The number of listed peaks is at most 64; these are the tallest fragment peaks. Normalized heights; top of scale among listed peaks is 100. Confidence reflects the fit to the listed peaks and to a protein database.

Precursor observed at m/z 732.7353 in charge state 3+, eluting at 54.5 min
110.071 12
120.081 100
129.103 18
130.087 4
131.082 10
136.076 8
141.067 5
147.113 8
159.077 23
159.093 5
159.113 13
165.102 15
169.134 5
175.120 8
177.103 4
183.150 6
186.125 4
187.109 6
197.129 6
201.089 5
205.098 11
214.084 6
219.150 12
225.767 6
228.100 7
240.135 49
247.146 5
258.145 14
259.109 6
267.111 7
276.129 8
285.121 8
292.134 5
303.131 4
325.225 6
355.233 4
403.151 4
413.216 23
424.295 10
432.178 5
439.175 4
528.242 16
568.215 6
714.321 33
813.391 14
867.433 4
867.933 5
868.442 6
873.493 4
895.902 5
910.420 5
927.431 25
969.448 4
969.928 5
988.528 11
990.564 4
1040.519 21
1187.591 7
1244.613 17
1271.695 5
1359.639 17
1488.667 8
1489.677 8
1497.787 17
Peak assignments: 175.120: y1; 873.493: y7; 988.528: y8; 1271.695: y11; 1497.787: y13; 276.129: b2; 259.109: b2-NH3; 325.225: internal PVK; 424.295: internal PVKV; 120.081: F immonium
Candidates:
* FQPVKVPEPSVDETIEILR | 90%
Formula: C100H162N24O31 | Theoretical neutral mass: 2195.1838 Da | Precursor error: +0.1 ppm | Intensity explained: 24% | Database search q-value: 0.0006 | Observed mass: 2195.184 Da | Order not fixed by the main ion series: F1-Q2, P3-V6, P7-E8, P9-V11, E13-L18

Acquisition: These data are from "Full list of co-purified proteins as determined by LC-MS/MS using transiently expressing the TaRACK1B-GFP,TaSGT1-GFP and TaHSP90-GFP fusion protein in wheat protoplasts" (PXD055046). The biological source of the sample is Triticum aestivum. Recorded for this sample: material: protoplasts; genotype: transient expression of TaSGT1-GFP; treatment: bait TaSGT1-GFP; time: 16 h after transfection; extract: immunoprecipitation eluate. Proteins were digested with trypsin. Fragmentation = HCD.